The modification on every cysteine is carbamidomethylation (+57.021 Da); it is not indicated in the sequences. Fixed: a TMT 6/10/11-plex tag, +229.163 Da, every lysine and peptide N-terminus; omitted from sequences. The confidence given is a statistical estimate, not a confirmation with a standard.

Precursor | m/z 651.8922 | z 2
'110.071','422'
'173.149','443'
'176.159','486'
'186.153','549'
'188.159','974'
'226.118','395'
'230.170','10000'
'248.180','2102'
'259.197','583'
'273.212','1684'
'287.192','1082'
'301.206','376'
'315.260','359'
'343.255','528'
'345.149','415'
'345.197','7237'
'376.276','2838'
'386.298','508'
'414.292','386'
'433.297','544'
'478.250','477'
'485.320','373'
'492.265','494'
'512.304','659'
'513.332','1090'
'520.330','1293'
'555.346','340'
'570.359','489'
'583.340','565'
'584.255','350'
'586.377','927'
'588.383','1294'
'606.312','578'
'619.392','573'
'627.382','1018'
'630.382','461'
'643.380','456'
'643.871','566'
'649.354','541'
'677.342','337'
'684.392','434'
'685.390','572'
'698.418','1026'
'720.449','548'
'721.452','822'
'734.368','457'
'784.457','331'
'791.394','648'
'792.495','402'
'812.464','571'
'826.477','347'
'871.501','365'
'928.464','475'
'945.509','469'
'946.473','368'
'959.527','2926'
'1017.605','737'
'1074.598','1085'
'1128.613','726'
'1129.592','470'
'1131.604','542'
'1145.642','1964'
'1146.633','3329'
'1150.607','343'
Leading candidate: GPQATVSGK - strong, 90%
Elemental formula: C51[13C]8H101N13[15N]2O17; Calculated mass: 1301.7709 Da; Precursor error: -0.8 ppm; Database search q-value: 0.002; Protein: Testis-specific Y-encoded-like protein 5 (Tspyl5, Q69ZB3); Measured neutral mass: 1301.770 Da; Order taken from the database: P2-Q3
Explained peaks: tag ion = 230.17 | y1 = 376.28 | y3 = 520.33 | b1 = 287.19 | b3 = 512.30 | a1 = 259.20 | y4 = 619.39 | b4 = 583.34 | y5 = 720.45 | y2 = 433.30 | p-NH3^2 = 643.38 | b5 = 684.39 | a4 = 555.35

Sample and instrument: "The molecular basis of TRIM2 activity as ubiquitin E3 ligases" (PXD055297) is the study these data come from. Organisms in this study: Homo sapiens and Mus musculus. Recorded for this sample: method: TMT isobaric labelling, high pH reversed-phase fractionation, nanoLC-MS/MS DDA; fraction: fraction 11. Proteolysis: trypsin. Ions fragmented via HCD.